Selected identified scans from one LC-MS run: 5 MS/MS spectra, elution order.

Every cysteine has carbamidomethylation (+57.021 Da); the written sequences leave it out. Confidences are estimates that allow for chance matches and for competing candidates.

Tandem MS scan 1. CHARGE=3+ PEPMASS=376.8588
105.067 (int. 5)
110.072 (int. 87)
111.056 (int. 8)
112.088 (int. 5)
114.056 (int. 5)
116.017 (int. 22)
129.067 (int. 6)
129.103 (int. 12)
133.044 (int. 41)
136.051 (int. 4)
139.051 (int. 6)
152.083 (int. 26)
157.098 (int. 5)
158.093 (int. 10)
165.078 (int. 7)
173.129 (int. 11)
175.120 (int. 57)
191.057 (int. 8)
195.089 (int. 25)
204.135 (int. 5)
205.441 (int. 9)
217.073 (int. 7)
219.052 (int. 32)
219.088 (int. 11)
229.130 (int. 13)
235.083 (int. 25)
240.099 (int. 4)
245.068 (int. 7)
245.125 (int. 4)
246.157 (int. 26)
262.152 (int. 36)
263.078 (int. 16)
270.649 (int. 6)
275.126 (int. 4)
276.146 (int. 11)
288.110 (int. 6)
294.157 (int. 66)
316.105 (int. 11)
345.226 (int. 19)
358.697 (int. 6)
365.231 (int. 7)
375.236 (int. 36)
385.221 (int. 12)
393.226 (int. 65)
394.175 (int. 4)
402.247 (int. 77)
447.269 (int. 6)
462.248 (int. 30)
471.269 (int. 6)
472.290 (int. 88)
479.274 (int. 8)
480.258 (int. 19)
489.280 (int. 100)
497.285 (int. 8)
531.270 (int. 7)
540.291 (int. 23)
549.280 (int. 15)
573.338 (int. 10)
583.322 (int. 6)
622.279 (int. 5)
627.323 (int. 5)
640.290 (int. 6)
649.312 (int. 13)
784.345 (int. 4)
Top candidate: HGVVSCSGVAR
Confidence: 99%
Alternatives: n/a
Monoisotopic mass: 1127.5506 Da
Bond coverage: 9 of 10
Neutral mass: 1127.555 Da
Order not fixed by the main ion series: H1-G2
Marked peaks:
105.067 (int. 5) ?
110.072 (int. 87) immonium H
111.056 (int. 8) ?
112.088 (int. 5) immonium R-NH3
114.056 (int. 5) ?
116.017 (int. 22) ?
129.067 (int. 6) ?
129.103 (int. 12) internal-GV-CO
133.044 (int. 41) immonium C(cam)
136.051 (int. 4) ?
139.051 (int. 6) ?
152.083 (int. 26) ?
157.098 (int. 5) internal-GV
158.093 (int. 10) y1-NH3+
165.078 (int. 7) ?
173.129 (int. 11) ?
175.120 (int. 57) y1+
191.057 (int. 8) ?
195.089 (int. 25) b2+
204.135 (int. 5) ?
205.441 (int. 9) ?
217.073 (int. 7) ?
219.052 (int. 32) ?
219.088 (int. 11) ?
229.130 (int. 13) y2-NH3+
235.083 (int. 25) ?
240.099 (int. 4) ?
245.068 (int. 7) ?
245.125 (int. 4) ?
246.157 (int. 26) y2+
262.152 (int. 36) ?
263.078 (int. 16) ?
270.649 (int. 6) ?
275.126 (int. 4) ?
276.146 (int. 11) b3-H2O+
288.110 (int. 6) ?
294.157 (int. 66) b3+
316.105 (int. 11) ?
345.226 (int. 19) y3+
358.697 (int. 6) ?
365.231 (int. 7) a4+
375.236 (int. 36) ?
385.221 (int. 12) y4-NH3+
393.226 (int. 65) b4+
394.175 (int. 4) ?
402.247 (int. 77) y4+
447.269 (int. 6) ?
462.248 (int. 30) b5-H2O+
471.269 (int. 6) y5-H2O+
472.290 (int. 88) ?
479.274 (int. 8) ?
480.258 (int. 19) b5+
489.280 (int. 100) y5+
497.285 (int. 8) ?
531.270 (int. 7) ?
540.291 (int. 23) ?
549.280 (int. 15) ?
573.338 (int. 10) ?
583.322 (int. 6) ?
622.279 (int. 5) b6-H2O+
627.323 (int. 5) ?
640.290 (int. 6) b6+
649.312 (int. 13) y6+
784.345 (int. 4) b8+

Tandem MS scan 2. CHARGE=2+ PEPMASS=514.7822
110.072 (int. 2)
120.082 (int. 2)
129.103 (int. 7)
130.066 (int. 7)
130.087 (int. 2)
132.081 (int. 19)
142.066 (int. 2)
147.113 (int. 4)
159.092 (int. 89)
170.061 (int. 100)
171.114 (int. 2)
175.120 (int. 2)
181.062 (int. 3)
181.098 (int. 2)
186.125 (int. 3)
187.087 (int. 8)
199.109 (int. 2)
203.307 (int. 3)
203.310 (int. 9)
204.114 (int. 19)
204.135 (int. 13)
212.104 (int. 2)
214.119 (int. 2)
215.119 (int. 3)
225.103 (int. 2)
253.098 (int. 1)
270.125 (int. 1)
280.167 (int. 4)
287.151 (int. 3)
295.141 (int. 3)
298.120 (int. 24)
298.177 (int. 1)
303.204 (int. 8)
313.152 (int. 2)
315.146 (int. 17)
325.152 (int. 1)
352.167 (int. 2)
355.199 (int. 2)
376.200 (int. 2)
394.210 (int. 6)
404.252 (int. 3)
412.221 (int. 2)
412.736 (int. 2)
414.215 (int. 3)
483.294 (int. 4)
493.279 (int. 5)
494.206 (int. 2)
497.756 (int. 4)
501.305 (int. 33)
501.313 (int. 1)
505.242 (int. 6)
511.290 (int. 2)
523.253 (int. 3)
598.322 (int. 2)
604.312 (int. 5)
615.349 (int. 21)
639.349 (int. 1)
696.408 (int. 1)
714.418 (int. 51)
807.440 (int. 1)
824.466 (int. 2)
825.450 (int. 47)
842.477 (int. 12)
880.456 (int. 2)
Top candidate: WQVNPTVGK
Confidence: 99%
Alternatives: n/a
Monoisotopic mass: 1027.5451 Da
Bond coverage: 8 of 8
Neutral mass: 1027.550 Da
Order not fixed by the main ion series: none
Marked peaks:
110.072 (int. 2) ?
120.082 (int. 2) ?
129.103 (int. 7) y1-H2O+
130.066 (int. 7) ?
130.087 (int. 2) y1-NH3+
132.081 (int. 19) ?
142.066 (int. 2) ?
147.113 (int. 4) y1+
159.092 (int. 89) immonium W
170.061 (int. 100) ?
171.114 (int. 2) internal-PT-CO
175.120 (int. 2) ?
181.062 (int. 3) ?
181.098 (int. 2) internal-PT-H2O
186.125 (int. 3) y2-H2O+
187.087 (int. 8) ?
199.109 (int. 2) internal-PT
203.307 (int. 3) ?
203.310 (int. 9) ?
204.114 (int. 19) ?
204.135 (int. 13) y2+
212.104 (int. 2) internal-NP
214.119 (int. 2) internal-VN
215.119 (int. 3) ?
225.103 (int. 2) ?
253.098 (int. 1) ?
270.125 (int. 1) ?
280.167 (int. 4) internal-PTV-H2O
287.151 (int. 3) a2+
295.141 (int. 3) internal-NPT-H2O
298.120 (int. 24) b2-NH3+
298.177 (int. 1) internal-PTV
303.204 (int. 8) y3+
313.152 (int. 2) internal-NPT
315.146 (int. 17) b2+
325.152 (int. 1) ?
352.167 (int. 2) ?
355.199 (int. 2) internal-PTVG
376.200 (int. 2) ?
394.210 (int. 6) ?
404.252 (int. 3) y4+
412.221 (int. 2) internal-VNPT
412.736 (int. 2) y8-H2O++
414.215 (int. 3) b3+
483.294 (int. 4) y5-H2O+
493.279 (int. 5) ?
494.206 (int. 2) ?
497.756 (int. 4) ?
501.305 (int. 33) y5+
501.313 (int. 1) ?
505.242 (int. 6) ?
511.290 (int. 2) ?
523.253 (int. 3) ?
598.322 (int. 2) y6-NH3+
604.312 (int. 5) ?
615.349 (int. 21) y6+
639.349 (int. 1) ?
696.408 (int. 1) y7-H2O+
714.418 (int. 51) y7+
807.440 (int. 1) ?
824.466 (int. 2) y8-H2O+
825.450 (int. 47) y8-NH3+
842.477 (int. 12) y8+
880.456 (int. 2) ?

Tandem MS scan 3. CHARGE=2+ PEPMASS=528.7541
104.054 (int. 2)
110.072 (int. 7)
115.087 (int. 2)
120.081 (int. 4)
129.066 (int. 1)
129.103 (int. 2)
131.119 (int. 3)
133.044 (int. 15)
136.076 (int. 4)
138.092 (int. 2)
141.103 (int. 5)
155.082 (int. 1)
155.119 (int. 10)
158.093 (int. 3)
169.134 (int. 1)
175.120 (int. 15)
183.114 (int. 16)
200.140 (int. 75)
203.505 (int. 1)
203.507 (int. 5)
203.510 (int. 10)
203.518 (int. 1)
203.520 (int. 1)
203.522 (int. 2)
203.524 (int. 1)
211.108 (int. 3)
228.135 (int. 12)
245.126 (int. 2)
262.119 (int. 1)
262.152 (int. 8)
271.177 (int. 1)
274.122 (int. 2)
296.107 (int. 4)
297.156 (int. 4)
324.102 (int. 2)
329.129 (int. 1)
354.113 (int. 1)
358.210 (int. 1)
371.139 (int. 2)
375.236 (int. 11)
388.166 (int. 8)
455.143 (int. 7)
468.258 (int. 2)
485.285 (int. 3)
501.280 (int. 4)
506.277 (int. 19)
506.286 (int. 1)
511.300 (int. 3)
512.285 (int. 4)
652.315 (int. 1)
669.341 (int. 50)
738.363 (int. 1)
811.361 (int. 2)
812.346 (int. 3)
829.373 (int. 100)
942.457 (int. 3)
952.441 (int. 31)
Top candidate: NLCYMISR
Confidence: 99%
Alternatives: n/a
Monoisotopic mass: 1055.4892 Da
Bond coverage: 7 of 7
Neutral mass: 1055.494 Da
Order not fixed by the main ion series: none
Marked peaks:
104.054 (int. 2) immonium M
110.072 (int. 7) ?
115.087 (int. 2) ?
120.081 (int. 4) ?
129.066 (int. 1) ?
129.103 (int. 2) ?
131.119 (int. 3) ?
133.044 (int. 15) immonium C(cam)
136.076 (int. 4) immonium Y
138.092 (int. 2) ?
141.103 (int. 5) ?
155.082 (int. 1) ?
155.119 (int. 10) ?
158.093 (int. 3) y1-NH3+
169.134 (int. 1) ?
175.120 (int. 15) y1+
183.114 (int. 16) ?
200.140 (int. 75) a2+
203.505 (int. 1) ?
203.507 (int. 5) ?
203.510 (int. 10) ?
203.518 (int. 1) ?
203.520 (int. 1) ?
203.522 (int. 2) ?
203.524 (int. 1) ?
211.108 (int. 3) b2-NH3+
228.135 (int. 12) b2+
245.126 (int. 2) y2-NH3+
262.119 (int. 1) ?
262.152 (int. 8) y2+
271.177 (int. 1) ?
274.122 (int. 2) internal-LC
296.107 (int. 4) internal-CY-CO
297.156 (int. 4) ?
324.102 (int. 2) internal-CY
329.129 (int. 1) ?
354.113 (int. 1) ?
358.210 (int. 1) y3-NH3+
371.139 (int. 2) b3-NH3+
375.236 (int. 11) y3+
388.166 (int. 8) b3+
455.143 (int. 7) internal-CYM
468.258 (int. 2) ?
485.285 (int. 3) ?
501.280 (int. 4) ?
506.277 (int. 19) y4+
506.286 (int. 1) ?
511.300 (int. 3) ?
512.285 (int. 4) ?
652.315 (int. 1) y5-NH3+
669.341 (int. 50) y5+
738.363 (int. 1) ?
811.361 (int. 2) y6-H2O+
812.346 (int. 3) y6-NH3+
829.373 (int. 100) y6+
942.457 (int. 3) y7+
952.441 (int. 31) ?

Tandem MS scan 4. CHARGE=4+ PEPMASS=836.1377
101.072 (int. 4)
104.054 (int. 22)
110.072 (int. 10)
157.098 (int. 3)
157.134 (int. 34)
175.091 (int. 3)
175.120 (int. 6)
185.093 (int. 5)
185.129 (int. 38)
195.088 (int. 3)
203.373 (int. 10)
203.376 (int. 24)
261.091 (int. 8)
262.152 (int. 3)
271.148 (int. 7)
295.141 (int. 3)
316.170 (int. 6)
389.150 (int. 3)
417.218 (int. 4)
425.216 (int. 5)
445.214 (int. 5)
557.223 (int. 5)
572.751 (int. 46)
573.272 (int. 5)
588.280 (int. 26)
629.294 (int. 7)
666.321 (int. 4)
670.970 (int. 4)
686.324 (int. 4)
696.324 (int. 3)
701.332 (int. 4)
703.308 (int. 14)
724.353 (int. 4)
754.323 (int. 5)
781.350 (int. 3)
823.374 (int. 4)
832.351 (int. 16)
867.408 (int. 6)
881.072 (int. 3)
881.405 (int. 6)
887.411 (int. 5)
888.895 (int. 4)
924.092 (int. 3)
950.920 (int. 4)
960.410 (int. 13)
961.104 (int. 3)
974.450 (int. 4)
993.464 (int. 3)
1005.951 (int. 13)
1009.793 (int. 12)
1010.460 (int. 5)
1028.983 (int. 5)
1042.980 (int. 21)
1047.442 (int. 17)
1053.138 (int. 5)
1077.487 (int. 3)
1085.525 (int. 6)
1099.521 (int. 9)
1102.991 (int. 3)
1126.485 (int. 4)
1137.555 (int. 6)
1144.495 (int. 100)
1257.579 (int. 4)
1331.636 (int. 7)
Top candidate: LAMEQQWLHGHPHMHGGHLPSQEDYYSR
Confidence: 99%
Alternatives: n/a
Monoisotopic mass: 3340.5043 Da
Bond coverage: 22 of 27
Neutral mass: 3340.522 Da
Order not fixed by the main ion series: L1-A2, G10-H11, P12-H13, H15-G17
Marked peaks:
101.072 (int. 4) immonium Q
104.054 (int. 22) immonium M
110.072 (int. 10) immonium H
157.098 (int. 3) internal-PS-CO
157.134 (int. 34) a2+
175.091 (int. 3) ?
175.120 (int. 6) y1+
185.093 (int. 5) internal-PS
185.129 (int. 38) b2+
195.088 (int. 3) internal-HG
203.373 (int. 10) ?
203.376 (int. 24) ?
261.091 (int. 8) internal-ME
262.152 (int. 3) y2+
271.148 (int. 7) ?
295.141 (int. 3) ?
316.170 (int. 6) b3+
389.150 (int. 3) internal-MEQ
417.218 (int. 4) a4+
425.216 (int. 5) y3+
445.214 (int. 5) b4+
557.223 (int. 5) internal-PSQED
572.751 (int. 46) y9++
573.272 (int. 5) b5+
588.280 (int. 26) y4+
629.294 (int. 7) y10++
666.321 (int. 4) b11++
670.970 (int. 4) y17+++
686.324 (int. 4) ?
696.324 (int. 3) ?
701.332 (int. 4) b6+
703.308 (int. 14) y5+
724.353 (int. 4) ?
754.323 (int. 5) ?
781.350 (int. 3) y20+++
823.374 (int. 4) y14++
832.351 (int. 16) y6+
867.408 (int. 6) ?
881.072 (int. 3) y22+++
881.405 (int. 6) y22+++ 13C
887.411 (int. 5) b7+
888.895 (int. 4) y15++
924.092 (int. 3) ?
950.920 (int. 4) ?
960.410 (int. 13) y7+
961.104 (int. 3) ?
974.450 (int. 4) b17++
993.464 (int. 3) ?
1005.951 (int. 13) y17++
1009.793 (int. 12) ?
1010.460 (int. 5) ?
1028.983 (int. 5) ?
1042.980 (int. 21) b18++
1047.442 (int. 17) y8+
1053.138 (int. 5) y26+++
1077.487 (int. 3) ?
1085.525 (int. 6) ?
1099.521 (int. 9) b19++
1102.991 (int. 3) y19++
1126.485 (int. 4) y9-H2O+
1137.555 (int. 6) b9+
1144.495 (int. 100) y9+
1257.579 (int. 4) y10+
1331.636 (int. 7) b11+

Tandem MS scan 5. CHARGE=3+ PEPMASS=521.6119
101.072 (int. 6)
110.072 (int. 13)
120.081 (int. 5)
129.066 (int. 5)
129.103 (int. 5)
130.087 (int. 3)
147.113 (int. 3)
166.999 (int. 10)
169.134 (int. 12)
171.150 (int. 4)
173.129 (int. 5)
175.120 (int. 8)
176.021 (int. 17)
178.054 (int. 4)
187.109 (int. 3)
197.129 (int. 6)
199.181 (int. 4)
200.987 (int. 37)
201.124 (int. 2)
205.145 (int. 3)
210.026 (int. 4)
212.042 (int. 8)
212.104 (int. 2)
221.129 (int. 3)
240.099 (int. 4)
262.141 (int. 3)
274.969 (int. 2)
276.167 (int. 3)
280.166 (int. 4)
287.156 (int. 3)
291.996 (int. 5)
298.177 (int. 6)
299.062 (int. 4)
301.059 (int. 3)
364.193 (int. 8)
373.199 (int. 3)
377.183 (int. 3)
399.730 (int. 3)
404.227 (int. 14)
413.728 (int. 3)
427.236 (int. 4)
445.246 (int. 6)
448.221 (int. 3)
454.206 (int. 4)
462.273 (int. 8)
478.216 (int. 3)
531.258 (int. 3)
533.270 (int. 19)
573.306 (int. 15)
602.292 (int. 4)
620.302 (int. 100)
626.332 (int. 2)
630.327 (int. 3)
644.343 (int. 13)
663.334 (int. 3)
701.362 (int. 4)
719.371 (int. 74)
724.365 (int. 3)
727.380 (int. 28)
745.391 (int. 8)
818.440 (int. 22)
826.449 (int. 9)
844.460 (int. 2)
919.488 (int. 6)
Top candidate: PVTFQATVVSEQTR
Confidence: 99%
Alternatives: n/a
Monoisotopic mass: 1561.8100 Da
Bond coverage: 12 of 13
Neutral mass: 1561.814 Da
Order not fixed by the main ion series: P1-V2
Marked peaks:
101.072 (int. 6) immonium Q
110.072 (int. 13) ?
120.081 (int. 5) immonium F
129.066 (int. 5) ?
129.103 (int. 5) ?
130.087 (int. 3) ?
147.113 (int. 3) ?
166.999 (int. 10) ?
169.134 (int. 12) a2+
171.150 (int. 4) ?
173.129 (int. 5) internal-VT-CO
175.120 (int. 8) y1+
176.021 (int. 17) ?
178.054 (int. 4) ?
187.109 (int. 3) internal-VS
197.129 (int. 6) b2+
199.181 (int. 4) ?
200.987 (int. 37) ?
201.124 (int. 2) internal-VT
205.145 (int. 3) ?
210.026 (int. 4) ?
212.042 (int. 8) ?
212.104 (int. 2) ?
221.129 (int. 3) ?
240.099 (int. 4) ?
262.141 (int. 3) ?
274.969 (int. 2) ?
276.167 (int. 3) y2+
280.166 (int. 4) b3-H2O+
287.156 (int. 3) ?
291.996 (int. 5) ?
298.177 (int. 6) b3+
299.062 (int. 4) ?
301.059 (int. 3) ?
364.193 (int. 8) ?
373.199 (int. 3) ?
377.183 (int. 3) internal-TFQ
399.730 (int. 3) ?
404.227 (int. 14) y3+
413.728 (int. 3) ?
427.236 (int. 4) b4-H2O+
445.246 (int. 6) b4+
448.221 (int. 3) internal-TFQA
454.206 (int. 4) ?
462.273 (int. 8) ?
478.216 (int. 3) ?
531.258 (int. 3) ?
533.270 (int. 19) y4+
573.306 (int. 15) b5+
602.292 (int. 4) y5-H2O+
620.302 (int. 100) y5+
626.332 (int. 2) b6-H2O+
630.327 (int. 3) ?
644.343 (int. 13) b6+
663.334 (int. 3) ?
701.362 (int. 4) y6-H2O+
719.371 (int. 74) y6+
724.365 (int. 3) ?
727.380 (int. 28) b7-H2O+
745.391 (int. 8) b7+
818.440 (int. 22) y7+
826.449 (int. 9) b8-H2O+
844.460 (int. 2) b8+
919.488 (int. 6) y8+

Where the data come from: The specimen is from Homo sapiens. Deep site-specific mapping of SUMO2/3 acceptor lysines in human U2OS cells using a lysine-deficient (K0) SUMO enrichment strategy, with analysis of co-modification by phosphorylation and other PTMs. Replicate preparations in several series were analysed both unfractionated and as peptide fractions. Recorded for this sample: strain: U2OS; material: cells; method: Q Exactive HF; fraction: F2. Peptides were produced with trypsin as the protease. Fragmentation method: HCD.